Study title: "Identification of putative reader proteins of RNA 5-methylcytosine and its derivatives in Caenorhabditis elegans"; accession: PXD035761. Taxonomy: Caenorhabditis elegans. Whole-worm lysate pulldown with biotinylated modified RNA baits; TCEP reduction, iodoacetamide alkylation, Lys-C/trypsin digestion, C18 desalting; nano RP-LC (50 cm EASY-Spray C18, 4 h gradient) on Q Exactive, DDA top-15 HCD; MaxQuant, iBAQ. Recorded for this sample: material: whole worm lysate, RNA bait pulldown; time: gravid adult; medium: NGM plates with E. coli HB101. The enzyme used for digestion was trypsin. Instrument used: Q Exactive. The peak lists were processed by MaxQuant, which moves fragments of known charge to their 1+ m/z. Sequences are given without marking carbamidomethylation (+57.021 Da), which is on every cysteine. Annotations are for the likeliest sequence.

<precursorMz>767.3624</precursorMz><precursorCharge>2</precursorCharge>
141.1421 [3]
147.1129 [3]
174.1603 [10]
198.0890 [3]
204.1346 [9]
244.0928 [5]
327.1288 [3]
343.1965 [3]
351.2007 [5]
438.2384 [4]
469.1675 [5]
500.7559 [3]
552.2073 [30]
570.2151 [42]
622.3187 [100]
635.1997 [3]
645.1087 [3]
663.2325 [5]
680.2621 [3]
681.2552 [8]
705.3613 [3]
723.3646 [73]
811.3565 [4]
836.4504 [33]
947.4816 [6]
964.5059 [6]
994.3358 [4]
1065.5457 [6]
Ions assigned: 147.1129 y1; 198.0890 a2; 204.1346 y2; 244.0928 internal NE; 327.1288 a3; 343.1965 internal TQI; 351.2007 y3; 438.2384 y4; 469.1675 b4; 552.2073 b5-H2O; 570.2151 b5; 622.3187 y6; 680.2621 b6-H2O; 681.2552 b6-NH3; 705.3613 y7-H2O; 723.3646 y7; 811.3565 b7; 836.4504 y8; 947.4816 y9-NH3; 964.5059 y9; 1065.5457 y10
Candidate: [-17.0265]-QNENTQITPSSFGK
Match probability: 99%
Mods: cyclisation to pyroglutamate on the N-terminus; Calculated mass: 1532.7107 Da; Mass error: -0.3 ppm; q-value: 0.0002; Measured neutral mass: 1532.710 Da